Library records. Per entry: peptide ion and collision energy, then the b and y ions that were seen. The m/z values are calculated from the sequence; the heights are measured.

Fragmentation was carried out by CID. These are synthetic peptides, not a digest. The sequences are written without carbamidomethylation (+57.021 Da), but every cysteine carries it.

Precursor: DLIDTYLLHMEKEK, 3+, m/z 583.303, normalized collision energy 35
229.118 -- 9 b2
267.150 -- 1 y4++
276.155 -- 1 y2
342.202 -- 3 b3
401.200 -- 1 y6++
404.250 -- 1 y3
457.229 -- 1 b4
457.742 -- 1 y7++
514.284 -- 1 y8++
542.787 -- 1 b9++
558.277 -- 1 b5
595.816 -- 2 y9++
608.308 -- 1 b10++
646.339 -- 6 y10++
664.333 -- 1 y5
703.853 -- 48 y11++
721.340 -- 1 b6
736.876 -- 1 b12++
760.395 -- 100 y12++
801.392 -- 1 y6
801.398 -- 1 b13++
816.937 -- 1 y13++
834.424 -- 1 b7
914.476 -- 1 y7
947.508 -- 1 b8
1027.560 -- 1 y8
1084.567 -- 1 b9
1215.608 -- 1 b10

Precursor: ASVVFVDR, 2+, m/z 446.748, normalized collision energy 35
159.076 -- 5 b2
175.119 -- 2 y1
258.145 -- 17 b3
268.645 -- 1 y4++
290.146 -- 8 y2
318.179 -- 1 y5++
357.213 -- 49 b4
367.713 -- 23 y6++
389.214 -- 26 y3
411.229 -- 3 y7++
504.282 -- 13 b5
536.283 -- 100 y4
603.350 -- 5 b6
635.351 -- 75 y5
718.377 -- 2 b7
734.420 -- 21 y6
821.452 -- 1 y7

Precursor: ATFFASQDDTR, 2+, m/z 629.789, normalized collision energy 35
276.167 -- 21 y2
320.160 -- 6 b3
361.159 -- 1 y6++
391.194 -- 7 y3
396.678 -- 2 y7++
467.229 -- 14 b4
470.212 -- 4 y8++
506.221 -- 22 y4
538.266 -- 28 b5
543.746 -- 59 y9++
594.270 -- 4 y10++
625.298 -- 1 b6
634.279 -- 5 y5
721.311 -- 100 y6
753.357 -- 10 b7
792.348 -- 74 y7
868.384 -- 5 b8
939.417 -- 43 y8
983.411 -- 14 b9
1084.458 -- 3 b10
1086.485 -- 9 y9
1187.533 -- 1 y10

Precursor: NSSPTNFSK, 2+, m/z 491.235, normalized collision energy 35
147.113 -- 1 y1
202.082 -- 35 b2
234.145 -- 2 y2
289.114 -- 10 b3
298.656 -- 1 y5++
347.182 -- 14 y6++
386.167 -- 1 b4
390.698 -- 7 y7++
434.214 -- 6 y8++
495.256 -- 1 y4
596.304 -- 2 y5
601.258 -- 1 b6
693.357 -- 100 y6
748.326 -- 1 b7
780.389 -- 53 y7
835.358 -- 1 b8
867.421 -- 2 y8

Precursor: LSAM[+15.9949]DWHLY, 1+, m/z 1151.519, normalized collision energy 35
419.196 -- 1 b4
432.224 -- 10 y3
534.223 -- 1 b5
618.303 -- 14 y4
720.302 -- 4 b6
733.330 -- 3 y5
857.361 -- 47 b7
880.366 -- 3 y6
951.403 -- 5 y7
970.445 -- 100 b8
1038.435 -- 2 y8

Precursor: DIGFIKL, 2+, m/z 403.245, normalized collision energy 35
132.102 -- 8 y1
229.118 -- 22 b2
260.197 -- 8 y2
286.140 -- 6 b3
289.189 -- 1 y5++
337.697 -- 13 b6++
345.731 -- 3 y6++
373.281 -- 16 y3
433.208 -- 7 b4
520.349 -- 10 y4
546.292 -- 14 b5
577.371 -- 100 y5
674.387 -- 25 b6
690.455 -- 1 y6

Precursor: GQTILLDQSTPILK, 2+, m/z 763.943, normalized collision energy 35
260.197 -- 14 y2
287.135 -- 3 b3
373.281 -- 2 y3
400.219 -- 5 b4
451.253 -- 1 y8++
470.334 -- 100 y4
507.795 -- 1 y9++
513.303 -- 10 b5
564.337 -- 2 y10++
571.381 -- 41 y5
620.879 -- 3 y11++
626.387 -- 22 b6
658.413 -- 28 y6
671.403 -- 10 y12++
735.432 -- 18 y13++
741.414 -- 18 b7
786.472 -- 14 y7
869.473 -- 18 b8
901.499 -- 59 y8
956.505 -- 28 b9
1014.583 -- 45 y9
1057.552 -- 51 b10
1127.667 -- 42 y10
1154.605 -- 1 b11
1240.751 -- 8 y11
1267.689 -- 28 b12
1341.799 -- 6 y12
1380.773 -- 26 b13

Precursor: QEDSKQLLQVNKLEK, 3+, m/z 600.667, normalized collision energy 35
195.123 -- 2 y3++
258.108 -- 12 b2
259.171 -- 3 y4++
276.155 -- 8 y2
316.192 -- 2 y5++
365.727 -- 12 y6++
373.135 -- 8 b3
389.239 -- 13 y3
415.206 -- 5 b7++
429.756 -- 19 y7++
460.167 -- 3 b4
471.748 -- 12 b8++
486.298 -- 31 y8++
517.334 -- 9 y4
535.777 -- 6 b9++
542.840 -- 15 y9++
585.312 -- 11 b10++
606.869 -- 18 y10++
631.377 -- 49 y5
642.333 -- 6 b11++
670.917 -- 23 y11++
706.381 -- 3 b12++
714.433 -- 59 y12++
716.321 -- 1 b6
730.446 -- 77 y6
762.923 -- 11 b13++
771.946 -- 100 y13++
827.444 -- 74 b14++
829.405 -- 5 b7
836.467 -- 18 y14++
858.504 -- 73 y7
942.489 -- 3 b8
971.588 -- 12 y8
1070.548 -- 1 b9
1084.672 -- 3 y9
1169.616 -- 1 b10
1212.731 -- 1 y10
1283.659 -- 1 b11

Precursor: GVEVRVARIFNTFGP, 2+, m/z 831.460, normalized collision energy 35
286.140 -- 1 b3
320.160 -- 1 y3
356.211 -- 1 b7++
385.208 -- 1 b4
421.208 -- 1 y4
434.262 -- 1 b8++
476.256 -- 1 y8++
490.804 -- 1 b9++
511.775 -- 1 y9++
535.251 -- 1 y5
541.309 -- 4 b5
561.309 -- 1 y10++
564.338 -- 1 b10++
621.359 -- 4 b11++
639.359 -- 3 y11++
640.378 -- 14 b6
671.883 -- 5 b12++
682.320 -- 3 y6
688.893 -- 100 y12++
711.415 -- 4 b7
745.417 -- 8 b13++
753.415 -- 2 y13++
773.928 -- 22 b14++
795.404 -- 4 y7
802.949 -- 4 y14++
867.516 -- 2 b8
951.505 -- 3 y8
980.600 -- 1 b9
1022.542 -- 7 y9
1121.610 -- 10 y10
1127.668 -- 1 b10
1241.711 -- 1 b11
1277.711 -- 1 y11
1342.759 -- 1 b12
1376.780 -- 1 y12
1489.827 -- 1 b13
1505.822 -- 1 y13
1546.849 -- 1 b14

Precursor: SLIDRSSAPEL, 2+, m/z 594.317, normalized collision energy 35
201.123 -- 4 b2
261.145 -- 2 y2
293.171 -- 1 b5++
314.207 -- 2 b3
358.197 -- 75 y3
380.203 -- 1 y7++
429.234 -- 12 y4
437.717 -- 1 y8++
464.248 -- 5 b9++
494.259 -- 18 y9++
516.266 -- 5 y5
528.770 -- 44 b10++
550.801 -- 2 y10++
585.336 -- 44 b5
603.298 -- 1 y6
672.367 -- 2 b6
759.400 -- 13 y7
830.437 -- 100 b8
874.427 -- 8 y8
927.489 -- 2 b9
987.511 -- 10 y9
1056.532 -- 2 b10
1100.595 -- 1 y10

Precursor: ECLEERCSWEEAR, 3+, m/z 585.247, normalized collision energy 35
175.119 -- 2 y1
188.103 -- 1 y3++
246.156 -- 11 y2
252.624 -- 2 y4++
290.081 -- 4 b2
345.664 -- 11 y5++
375.199 -- 26 y3
389.180 -- 3 y6++
403.165 -- 2 b3
409.179 -- 3 b6++
469.195 -- 7 y7++
489.194 -- 7 b7++
504.241 -- 82 y4
532.207 -- 3 b4
532.710 -- 3 b8++
547.246 -- 56 y8++
611.767 -- 62 y9++
625.750 -- 3 b9++
661.250 -- 1 b5
676.288 -- 100 y10++
690.271 -- 43 b10++
690.321 -- 43 y5
732.830 -- 69 y11++
754.793 -- 4 b11++
777.353 -- 12 y6
790.311 -- 1 b12++
812.846 -- 2 y12++
817.351 -- 1 b6
937.383 -- 3 y7
977.382 -- 2 b7
1064.414 -- 1 b8
1250.493 -- 1 b9

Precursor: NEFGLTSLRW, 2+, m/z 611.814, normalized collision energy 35
205.097 -- 15 y1
244.093 -- 32 b2
361.198 -- 31 y2
388.227 -- 1 y6++
391.161 -- 48 b3
416.737 -- 1 y7++
448.183 -- 11 b4
474.282 -- 21 y3
490.272 -- 14 y8++
509.769 -- 53 b9++
554.793 -- 3 y9++
561.267 -- 84 b5
561.314 -- 84 y4
662.314 -- 100 b6
662.362 -- 100 y5
749.346 -- 4 b7
775.446 -- 22 y6
832.468 -- 71 y7
862.430 -- 5 b8
979.536 -- 86 y8
1018.532 -- 58 b9
1108.579 -- 1 y9

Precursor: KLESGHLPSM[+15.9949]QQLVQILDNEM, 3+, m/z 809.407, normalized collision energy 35
242.186 -- 1 b2
258.145 -- 1 b5++
279.101 -- 7 y2
371.229 -- 2 b3
383.216 -- 2 b7++
393.144 -- 2 y3
458.261 -- 1 b4
475.259 -- 46 b9++
508.171 -- 5 y4
515.282 -- 1 b5
548.776 -- 3 b10++
612.806 -- 5 b11++
621.255 -- 15 y5
652.341 -- 5 b6
676.835 -- 11 b12++
733.377 -- 21 b13++
734.339 -- 25 y6
765.425 -- 12 b7
782.911 -- 100 b14++
846.941 -- 40 b15++
862.398 -- 22 y7
862.478 -- 22 b8
903.483 -- 65 b16++
949.510 -- 3 b9
956.469 -- 1 y16++
960.025 -- 56 b17++
961.466 -- 30 y8
1017.538 -- 32 b18++
1028.495 -- 10 y18++
1074.550 -- 28 y9
1074.560 -- 28 b19++
1093.017 -- 2 y19++
1096.546 -- 2 b10
1139.081 -- 37 b20++
1149.559 -- 5 y20++
1202.609 -- 1 y10
1224.604 -- 2 b11
1330.667 -- 1 y11
1352.663 -- 2 b12
1465.747 -- 1 b13
1477.703 -- 1 y12
1564.734 -- 1 y13
1564.815 -- 1 b14
1661.787 -- 1 y14